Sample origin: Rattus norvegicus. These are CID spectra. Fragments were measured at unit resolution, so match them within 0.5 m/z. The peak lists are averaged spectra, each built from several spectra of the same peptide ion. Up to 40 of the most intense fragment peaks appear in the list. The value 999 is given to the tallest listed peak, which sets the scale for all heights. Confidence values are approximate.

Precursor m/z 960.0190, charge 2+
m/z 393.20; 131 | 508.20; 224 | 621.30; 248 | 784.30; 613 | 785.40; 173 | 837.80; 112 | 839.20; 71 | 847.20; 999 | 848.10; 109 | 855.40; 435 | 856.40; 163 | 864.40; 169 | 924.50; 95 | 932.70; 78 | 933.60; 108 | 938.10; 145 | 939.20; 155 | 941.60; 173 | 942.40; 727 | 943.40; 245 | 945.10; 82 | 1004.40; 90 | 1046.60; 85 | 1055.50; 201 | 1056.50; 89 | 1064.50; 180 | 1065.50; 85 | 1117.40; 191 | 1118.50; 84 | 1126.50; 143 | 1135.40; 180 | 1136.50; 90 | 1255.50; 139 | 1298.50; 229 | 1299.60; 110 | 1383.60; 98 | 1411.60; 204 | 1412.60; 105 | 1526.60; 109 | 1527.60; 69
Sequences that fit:
  LLPVLQEALSAYLDSMR, 0.99
Modifications: none
Elemental formula: C86H143N21O26S
Monoisotopic mass: 1918.0234 Da
Bonds covered: 11 of 16
Taxon: Rattus norvegicus
Fragment ions: 393.20 (y3); 508.20 (y4); 621.30 (y5); 784.30 (y6); 785.40 (y6 isotope); 847.20 (y15²⁺); 855.40 (y7); 856.40 (y7 isotope); 864.40 (b8); 942.40 (y8); 943.40 (y8 isotope); 1046.60 (b10-H2O); 1055.50 (y9); 1056.50 (y9 isotope); 1064.50 (b10); 1065.50 (b10 isotope); 1126.50 (y10); 1135.40 (b11); 1136.50 (b11 isotope); 1255.50 (y11); 1298.50 (b12); 1299.60 (b12 isotope); 1383.60 (y12); 1411.60 (b13); 1412.60 (b13 isotope); 1526.60 (b14); 1527.60 (b14 isotope)